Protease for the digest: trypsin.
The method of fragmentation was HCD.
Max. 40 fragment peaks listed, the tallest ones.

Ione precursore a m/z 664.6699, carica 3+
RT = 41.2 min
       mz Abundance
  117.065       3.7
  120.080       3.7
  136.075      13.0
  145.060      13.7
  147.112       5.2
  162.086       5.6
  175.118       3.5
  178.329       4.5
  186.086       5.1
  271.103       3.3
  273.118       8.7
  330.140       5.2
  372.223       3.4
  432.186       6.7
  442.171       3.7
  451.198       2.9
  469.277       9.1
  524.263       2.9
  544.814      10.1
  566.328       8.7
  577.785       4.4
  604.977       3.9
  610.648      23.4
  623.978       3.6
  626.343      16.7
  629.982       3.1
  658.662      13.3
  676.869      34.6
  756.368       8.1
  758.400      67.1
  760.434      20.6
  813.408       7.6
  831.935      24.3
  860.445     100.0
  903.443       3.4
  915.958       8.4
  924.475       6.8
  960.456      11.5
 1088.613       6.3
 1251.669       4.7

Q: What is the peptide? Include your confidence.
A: SGQGFYTYTARPPPPPQK
How sure: high
Not ruled out: none close

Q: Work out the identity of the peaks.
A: 147.112 = y1, 372.223 = y3, 469.277 = y4, 566.328 = y5, 760.434 = y7, 1088.613 = y10, 544.814 = y10(2+), 626.343 = y11(2+), 676.869 = y12(2+), 758.400 = y13(2+), 831.935 = y14(2+), 860.445 = y15(2+), 924.475 = y16(2+), 145.060 = b2, 273.118 = b3, 330.140 = b4, 915.958 = y16-NH3(2+), 117.065 = a2, 658.662 = precursor-H2O(3+), 186.086 = int(GQ), 120.080 = Imm-F, 136.075 = Imm-Y